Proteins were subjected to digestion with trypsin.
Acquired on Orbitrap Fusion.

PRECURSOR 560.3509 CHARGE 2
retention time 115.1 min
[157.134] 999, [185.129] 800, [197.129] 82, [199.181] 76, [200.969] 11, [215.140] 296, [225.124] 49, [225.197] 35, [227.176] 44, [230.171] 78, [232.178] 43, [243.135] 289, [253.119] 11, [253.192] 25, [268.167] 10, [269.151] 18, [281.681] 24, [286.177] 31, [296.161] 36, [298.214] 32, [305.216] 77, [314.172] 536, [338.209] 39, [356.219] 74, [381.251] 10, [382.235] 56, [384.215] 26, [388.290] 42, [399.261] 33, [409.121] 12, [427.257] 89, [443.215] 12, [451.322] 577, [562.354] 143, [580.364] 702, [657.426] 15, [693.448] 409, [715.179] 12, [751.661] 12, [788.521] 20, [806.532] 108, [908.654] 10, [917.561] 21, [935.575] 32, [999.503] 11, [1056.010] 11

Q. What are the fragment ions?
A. a2 = 157.134, b2 = 185.129, int LL-CO = 199.181, int IE-CO = 215.140, int IE-H2O = 225.124, int LL = 227.176, int IE = 243.135, a3 = 286.177, b3-H2O = 296.161, whole tag = 305.216, b3 = 314.172, int IEL-H2O = 338.209, int IEL = 356.219, a4 = 399.261, b4 = 427.257, y1 = 451.322, y2-H2O = 562.354, y2 = 580.364, y3 = 693.448, y4-H2O = 788.521, y4 = 806.532, y5-H2O = 917.561, y5 = 935.575

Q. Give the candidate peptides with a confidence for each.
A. AIELLEK(tmtpro) [85%] / ALELLEK(tmtpro) [5%] / AIEILEK(tmtpro) [5%]
The I/L forms fit the peaks equally well.

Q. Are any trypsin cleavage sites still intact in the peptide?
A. There are none.